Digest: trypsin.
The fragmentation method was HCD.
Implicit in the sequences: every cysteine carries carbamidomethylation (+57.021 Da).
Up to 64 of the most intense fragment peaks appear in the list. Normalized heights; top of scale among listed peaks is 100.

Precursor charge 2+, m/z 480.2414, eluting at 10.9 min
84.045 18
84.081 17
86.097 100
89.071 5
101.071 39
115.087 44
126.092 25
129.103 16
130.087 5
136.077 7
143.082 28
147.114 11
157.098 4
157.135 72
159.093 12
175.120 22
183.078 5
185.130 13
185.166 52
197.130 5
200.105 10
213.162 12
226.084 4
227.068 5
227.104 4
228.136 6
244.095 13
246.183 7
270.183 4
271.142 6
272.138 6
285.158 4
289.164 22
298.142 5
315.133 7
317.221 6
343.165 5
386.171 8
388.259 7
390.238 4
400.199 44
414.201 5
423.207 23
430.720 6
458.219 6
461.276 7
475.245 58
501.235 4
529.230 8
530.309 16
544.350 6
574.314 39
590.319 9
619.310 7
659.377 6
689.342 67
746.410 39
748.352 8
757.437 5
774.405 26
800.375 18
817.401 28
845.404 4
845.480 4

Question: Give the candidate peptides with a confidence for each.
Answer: AAQDVWNR
Confidence in the match: secure
Next best: none

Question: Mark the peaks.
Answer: 84.045 = imm Q-NH3 | 101.071 = imm Q | 115.087 = a2 | 143.082 = b2 | 159.093 = imm W | 175.120 = y1 | 271.142 = b3 | 272.138 = y2-NH3 | 289.164 = y2 | 315.133 = int(AQD) | 343.165 = int(QDV) | 386.171 = b4 | 400.199 = y6-H2O^2+ | 414.201 = int(AQDV) | 458.219 = y3-NH3 | 475.245 = y3 | 574.314 = y4 | 689.342 = y5 | 800.375 = y6-NH3 | 817.401 = y6
Probably mixed in: LVGVEAGSVK/2 at m/z 479.79, with 147.114 = y1 | 213.162 = b2 | 246.183 = y2 | 270.183 = b3 | 390.238 = y4 | 461.276 = y5 | 590.319 = y6 | 746.410 = y8 | 845.480 = y9